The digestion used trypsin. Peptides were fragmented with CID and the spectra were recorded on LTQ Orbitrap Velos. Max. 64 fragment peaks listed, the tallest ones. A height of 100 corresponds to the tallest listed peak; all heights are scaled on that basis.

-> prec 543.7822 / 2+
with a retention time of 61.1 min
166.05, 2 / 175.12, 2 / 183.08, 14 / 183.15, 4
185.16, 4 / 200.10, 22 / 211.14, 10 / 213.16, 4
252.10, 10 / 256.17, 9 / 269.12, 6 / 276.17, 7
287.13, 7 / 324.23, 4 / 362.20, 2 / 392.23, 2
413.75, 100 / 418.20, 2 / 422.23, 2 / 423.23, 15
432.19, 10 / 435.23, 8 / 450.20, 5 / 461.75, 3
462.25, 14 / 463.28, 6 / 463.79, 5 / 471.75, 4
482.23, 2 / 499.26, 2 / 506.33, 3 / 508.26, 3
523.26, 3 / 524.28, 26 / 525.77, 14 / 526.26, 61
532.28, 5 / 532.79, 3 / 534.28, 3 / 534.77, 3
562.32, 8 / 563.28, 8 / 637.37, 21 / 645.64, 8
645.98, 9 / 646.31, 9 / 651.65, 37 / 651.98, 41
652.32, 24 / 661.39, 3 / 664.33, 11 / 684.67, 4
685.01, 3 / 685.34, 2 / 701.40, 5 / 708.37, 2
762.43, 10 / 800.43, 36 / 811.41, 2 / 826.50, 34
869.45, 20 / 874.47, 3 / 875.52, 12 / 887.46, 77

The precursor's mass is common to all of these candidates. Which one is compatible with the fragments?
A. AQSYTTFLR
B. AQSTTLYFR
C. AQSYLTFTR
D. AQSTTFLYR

Answer C: AQSYLTFTR. The counts of b and y ions that match are 8 for A, 6 for B, 13 for C and 6 for D.

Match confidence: firm
Annotated peaks:
mz,ion
175.12,y1
183.08,b2-NH3
200.10,b2
269.12,b3-H2O
276.17,y2
287.13,b3
423.23,y3
432.19,b4-H2O
435.23,y7-H2O++
450.20,b4
499.26,y8-H2O++
508.26,y8++
524.28,y4
563.28,b5
637.37,y5
646.31,b6-H2O
664.33,b6
800.43,y6
869.45,y7-H2O
887.46,y7